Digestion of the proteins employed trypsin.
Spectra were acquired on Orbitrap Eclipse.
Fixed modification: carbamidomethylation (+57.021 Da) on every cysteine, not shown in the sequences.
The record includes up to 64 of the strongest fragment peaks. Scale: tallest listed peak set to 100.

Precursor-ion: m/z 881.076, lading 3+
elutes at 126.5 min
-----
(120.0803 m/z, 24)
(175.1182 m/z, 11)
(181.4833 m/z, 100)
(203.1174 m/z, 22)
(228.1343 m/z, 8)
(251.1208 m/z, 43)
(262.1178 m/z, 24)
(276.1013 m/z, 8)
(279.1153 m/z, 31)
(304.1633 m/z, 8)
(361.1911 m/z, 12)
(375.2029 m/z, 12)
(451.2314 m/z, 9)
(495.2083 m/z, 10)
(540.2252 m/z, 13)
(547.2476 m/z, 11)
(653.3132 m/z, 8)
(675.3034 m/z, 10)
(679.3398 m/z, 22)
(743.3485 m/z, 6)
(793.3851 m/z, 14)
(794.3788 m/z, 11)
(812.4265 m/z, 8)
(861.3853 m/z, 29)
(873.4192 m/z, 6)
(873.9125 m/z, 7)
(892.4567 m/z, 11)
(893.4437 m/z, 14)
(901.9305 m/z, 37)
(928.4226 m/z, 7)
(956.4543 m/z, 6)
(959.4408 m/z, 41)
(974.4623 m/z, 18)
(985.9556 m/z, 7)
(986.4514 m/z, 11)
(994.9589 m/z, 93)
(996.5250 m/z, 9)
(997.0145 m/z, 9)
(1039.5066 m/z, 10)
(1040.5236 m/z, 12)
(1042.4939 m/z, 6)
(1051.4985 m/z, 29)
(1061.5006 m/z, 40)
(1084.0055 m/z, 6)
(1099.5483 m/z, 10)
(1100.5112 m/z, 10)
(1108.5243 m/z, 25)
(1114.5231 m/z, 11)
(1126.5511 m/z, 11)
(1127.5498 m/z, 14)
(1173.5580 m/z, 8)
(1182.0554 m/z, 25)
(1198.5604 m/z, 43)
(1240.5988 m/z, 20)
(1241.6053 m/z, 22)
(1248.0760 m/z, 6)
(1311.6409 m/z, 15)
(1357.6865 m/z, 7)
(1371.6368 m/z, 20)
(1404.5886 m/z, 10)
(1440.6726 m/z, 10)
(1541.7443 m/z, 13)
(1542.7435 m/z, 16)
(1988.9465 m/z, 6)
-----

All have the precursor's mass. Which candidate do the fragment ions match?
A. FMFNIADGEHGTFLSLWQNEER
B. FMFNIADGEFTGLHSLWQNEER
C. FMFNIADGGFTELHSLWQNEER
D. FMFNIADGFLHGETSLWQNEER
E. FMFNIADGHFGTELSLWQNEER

Best fit: C
Matched b and y ions per candidate: 18 for A, 20 for B, 22 for C, 19 for D and 18 for E.

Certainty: near certain
Peak assignments: F immonium 120.0803, y1 175.1182, internal NI 228.1343, a2 251.1208, internal FN 262.1178, b2 279.1153, y2 304.1633, internal FNI 375.2029, b4 540.2252, y4 547.2476, b5 653.3132, y5 675.3034, y6 861.3853, y14++ 873.4192, y15++ 901.9305, y7-H2O 956.4543, y16++ 959.4408, y7 974.4623, y17-H2O++ 985.9556, y17-NH3++ 986.4514, y17++ 994.9589, y18-H2O++ 1042.4939, y18++ 1051.4985, y8 1061.5006, y19++ 1108.5243, y20-NH3++ 1173.5580, y20++ 1182.0554, y9 1198.5604, y10 1311.6409, y11 1440.6726, y12 1541.7443, y12 M+1 1542.7435, y17 1988.9465